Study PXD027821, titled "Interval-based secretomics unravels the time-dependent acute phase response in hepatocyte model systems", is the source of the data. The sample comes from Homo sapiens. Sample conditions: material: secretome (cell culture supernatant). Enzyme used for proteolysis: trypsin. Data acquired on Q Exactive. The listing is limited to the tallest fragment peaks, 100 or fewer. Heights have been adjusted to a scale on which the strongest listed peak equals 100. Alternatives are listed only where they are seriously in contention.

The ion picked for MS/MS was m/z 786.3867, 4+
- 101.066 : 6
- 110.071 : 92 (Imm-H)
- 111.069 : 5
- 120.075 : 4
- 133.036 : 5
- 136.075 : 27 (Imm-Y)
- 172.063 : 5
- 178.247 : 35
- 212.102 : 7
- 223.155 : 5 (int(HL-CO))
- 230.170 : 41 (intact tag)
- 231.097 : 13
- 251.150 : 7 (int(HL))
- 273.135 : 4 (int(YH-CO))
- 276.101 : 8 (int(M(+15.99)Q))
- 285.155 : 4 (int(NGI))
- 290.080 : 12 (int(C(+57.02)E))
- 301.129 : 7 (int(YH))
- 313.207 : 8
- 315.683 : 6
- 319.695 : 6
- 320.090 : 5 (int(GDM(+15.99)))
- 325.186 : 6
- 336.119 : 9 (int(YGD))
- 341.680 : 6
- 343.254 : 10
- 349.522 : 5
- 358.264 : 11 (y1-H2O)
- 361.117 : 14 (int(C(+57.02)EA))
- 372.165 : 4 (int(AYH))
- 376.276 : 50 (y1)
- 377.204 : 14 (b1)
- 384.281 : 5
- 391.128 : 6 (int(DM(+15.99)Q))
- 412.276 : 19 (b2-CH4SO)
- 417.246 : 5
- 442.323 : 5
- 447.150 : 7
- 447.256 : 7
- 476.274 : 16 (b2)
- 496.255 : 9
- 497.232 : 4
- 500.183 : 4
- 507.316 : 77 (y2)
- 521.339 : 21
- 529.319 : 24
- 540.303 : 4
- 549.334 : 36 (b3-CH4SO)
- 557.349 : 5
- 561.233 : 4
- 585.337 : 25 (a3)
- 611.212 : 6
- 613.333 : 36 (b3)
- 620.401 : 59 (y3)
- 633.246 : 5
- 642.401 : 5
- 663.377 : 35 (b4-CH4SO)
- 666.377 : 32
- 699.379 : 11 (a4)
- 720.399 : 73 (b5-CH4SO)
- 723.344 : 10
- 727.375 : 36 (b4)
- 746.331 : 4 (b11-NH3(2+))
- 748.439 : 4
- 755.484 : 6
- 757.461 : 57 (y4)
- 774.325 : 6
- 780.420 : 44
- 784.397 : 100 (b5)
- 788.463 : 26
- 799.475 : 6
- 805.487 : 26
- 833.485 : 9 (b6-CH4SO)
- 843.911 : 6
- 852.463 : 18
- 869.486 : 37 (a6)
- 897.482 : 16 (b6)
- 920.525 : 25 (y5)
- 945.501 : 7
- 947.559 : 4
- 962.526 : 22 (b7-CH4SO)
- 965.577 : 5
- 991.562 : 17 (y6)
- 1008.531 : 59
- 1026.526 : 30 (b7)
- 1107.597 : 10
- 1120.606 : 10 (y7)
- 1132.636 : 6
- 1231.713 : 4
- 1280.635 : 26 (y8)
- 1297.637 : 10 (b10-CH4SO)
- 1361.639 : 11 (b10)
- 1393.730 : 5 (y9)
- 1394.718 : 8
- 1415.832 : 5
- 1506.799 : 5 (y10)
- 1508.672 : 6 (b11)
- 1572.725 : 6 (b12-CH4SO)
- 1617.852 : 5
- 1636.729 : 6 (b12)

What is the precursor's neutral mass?
By the relation M = (m/z − 1.00728) × 4, M is 3141.518 Da.

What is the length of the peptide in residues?
22 amino acid residues.

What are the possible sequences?
#1 (+229.16)-M(+15.99)VHNGIEYGDM(+15.99)QLIC(+57.02)EAYHLMK(+229.16): 0.99